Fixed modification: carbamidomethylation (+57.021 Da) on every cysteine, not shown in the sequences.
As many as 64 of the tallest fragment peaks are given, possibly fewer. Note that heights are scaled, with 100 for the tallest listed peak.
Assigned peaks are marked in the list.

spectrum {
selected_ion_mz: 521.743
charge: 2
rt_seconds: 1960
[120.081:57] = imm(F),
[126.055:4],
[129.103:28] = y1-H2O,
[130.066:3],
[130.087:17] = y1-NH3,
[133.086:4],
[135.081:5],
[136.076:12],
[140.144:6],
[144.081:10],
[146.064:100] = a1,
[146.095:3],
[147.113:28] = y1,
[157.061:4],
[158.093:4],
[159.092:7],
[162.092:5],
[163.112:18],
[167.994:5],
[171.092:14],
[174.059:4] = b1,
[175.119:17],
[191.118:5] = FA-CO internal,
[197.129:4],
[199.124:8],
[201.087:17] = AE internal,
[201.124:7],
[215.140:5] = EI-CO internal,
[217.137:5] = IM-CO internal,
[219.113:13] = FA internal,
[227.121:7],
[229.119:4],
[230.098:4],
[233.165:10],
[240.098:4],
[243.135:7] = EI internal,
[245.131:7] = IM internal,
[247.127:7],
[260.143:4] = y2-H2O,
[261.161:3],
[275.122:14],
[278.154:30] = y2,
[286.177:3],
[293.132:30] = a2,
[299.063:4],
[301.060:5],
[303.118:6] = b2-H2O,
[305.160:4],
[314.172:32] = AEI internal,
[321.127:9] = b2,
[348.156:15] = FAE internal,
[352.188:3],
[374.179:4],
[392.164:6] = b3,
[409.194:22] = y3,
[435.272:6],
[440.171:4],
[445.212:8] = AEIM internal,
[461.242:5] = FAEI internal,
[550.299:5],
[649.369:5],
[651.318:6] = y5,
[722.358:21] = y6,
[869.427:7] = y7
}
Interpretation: [Acetyl]-MFAEIMMK (confidence 85%)
Chemical formula: C46H75N9O12S3
Monoisotopic mass: 1041.4697 Da
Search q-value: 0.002

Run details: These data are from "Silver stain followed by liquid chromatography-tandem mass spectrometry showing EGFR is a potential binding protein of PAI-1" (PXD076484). Derived from Homo sapiens. Recorded for this sample: strain: Panc-1; material: pancreatic ductal adenocarcinoma cells; treatment: pull-down with bait Flag-PAI-1; extract: anti-Flag immunoprecipitate. Digested with trypsin. Spectra were recorded on Q Exactive Plus using HCD fragmentation.